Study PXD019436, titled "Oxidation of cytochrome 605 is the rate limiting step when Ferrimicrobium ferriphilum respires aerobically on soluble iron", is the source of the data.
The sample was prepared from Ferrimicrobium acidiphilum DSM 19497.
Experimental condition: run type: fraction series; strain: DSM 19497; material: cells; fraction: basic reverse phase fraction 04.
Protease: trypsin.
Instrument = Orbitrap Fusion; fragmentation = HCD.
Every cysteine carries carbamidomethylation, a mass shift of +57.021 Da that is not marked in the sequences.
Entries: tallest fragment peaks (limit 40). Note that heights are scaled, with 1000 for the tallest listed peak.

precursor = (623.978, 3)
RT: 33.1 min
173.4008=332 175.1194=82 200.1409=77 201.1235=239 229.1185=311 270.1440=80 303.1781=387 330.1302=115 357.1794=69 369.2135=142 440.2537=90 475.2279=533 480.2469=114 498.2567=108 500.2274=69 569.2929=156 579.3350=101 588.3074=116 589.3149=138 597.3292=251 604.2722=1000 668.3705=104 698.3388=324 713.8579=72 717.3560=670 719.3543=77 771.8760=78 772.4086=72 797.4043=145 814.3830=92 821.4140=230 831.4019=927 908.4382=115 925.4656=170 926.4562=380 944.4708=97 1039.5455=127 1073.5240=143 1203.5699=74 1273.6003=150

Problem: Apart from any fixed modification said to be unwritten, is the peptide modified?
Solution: No, nothing to report.

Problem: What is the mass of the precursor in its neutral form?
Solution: Subtract 1.00728 from the m/z and multiply the result by 3: 1868.912 Da.

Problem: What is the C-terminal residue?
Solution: Arginine (R).

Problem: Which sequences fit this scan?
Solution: VEPTAVAEEINIEGDQR - 99%

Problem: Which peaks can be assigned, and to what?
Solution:
| m/z | ion |
|---|---|
| 175.1194 | y1 |
| 303.1781 | y2 |
| 475.2279 | y4 |
| 604.2722 | y5 |
| 717.3560 | y6 |
| 831.4019 | y7 |
| 944.4708 | y8 |
| 1073.5240 | y9 |
| 1273.6003 | y11 |
| 821.4140 | y15^2 |
| 229.1185 | b2 |
| 498.2567 | b5 |
| 597.3292 | b6 |
| 668.3705 | b7 |
| 797.4043 | b8 |
| 926.4562 | b9 |
| 1039.5455 | b10 |
| 814.3830 | y7-NH3 |
| 713.8579 | y13-NH3^2 |
| 480.2469 | b5-H2O |
| 908.4382 | b9-H2O |
| 201.1235 | a2 |
| 270.1440 | internal-PTA |
| 330.1302 | internal-AEE |
| 357.1794 | internal-EIN |
| 369.2135 | internal-PTAV |
| 440.2537 | internal-PTAVA |
| 569.2929 | internal-PTAVAE |

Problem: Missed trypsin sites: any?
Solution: No missed cleavages.

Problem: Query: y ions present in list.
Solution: y1, y2, y4, y5, y6, y7, y8, y9, y11 and y15.